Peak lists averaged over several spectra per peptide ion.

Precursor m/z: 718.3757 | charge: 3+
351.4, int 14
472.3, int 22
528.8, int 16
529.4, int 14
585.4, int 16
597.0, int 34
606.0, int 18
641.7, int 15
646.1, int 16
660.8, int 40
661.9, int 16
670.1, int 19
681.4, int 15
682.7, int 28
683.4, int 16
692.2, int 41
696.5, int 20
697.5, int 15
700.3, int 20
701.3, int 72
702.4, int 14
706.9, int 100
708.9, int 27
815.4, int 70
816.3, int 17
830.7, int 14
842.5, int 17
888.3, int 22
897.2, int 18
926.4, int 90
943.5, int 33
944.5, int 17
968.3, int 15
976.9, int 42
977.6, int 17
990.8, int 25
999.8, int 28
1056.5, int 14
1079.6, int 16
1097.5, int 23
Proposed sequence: SLTPELETLLIQNPDSFVH (0.99)
Mods: none | Calculated monoisotopic mass: 2152.1052 Da | Intensity explained: 62% | Bonds covered: 9 of 18 | Source protein: Uncharacterized oxidoreductase C30D10.05c (SPBC30D10.05c, O14351)
Assignments: 701.3 is y6, 351.4 is y6++, 815.4 is y7, 943.5 is y8, 1056.5 is y9, 528.8 is y9++, 585.4 is y10++, 692.2 is y12++, 926.4 is y16++, 976.9 is y17++, 1097.5 is b10, 606.0 is b11++, 670.1 is b12++, 999.8 is b18++, 1079.6 is b10-H2O, 597.0 is b11-H2O++, 660.8 is b12-H2O++, 990.8 is b18-H2O++, 683.4 is y6-H2O or y12-H2O++, 702.4 is y6 13C, 816.3 is y7 13C, 944.5 is y8 13C

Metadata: The sample derives from Schizosaccharomyces pombe. The spectra were recorded with CID fragmentation. Fragment m/z values are accurate only to about 0.5.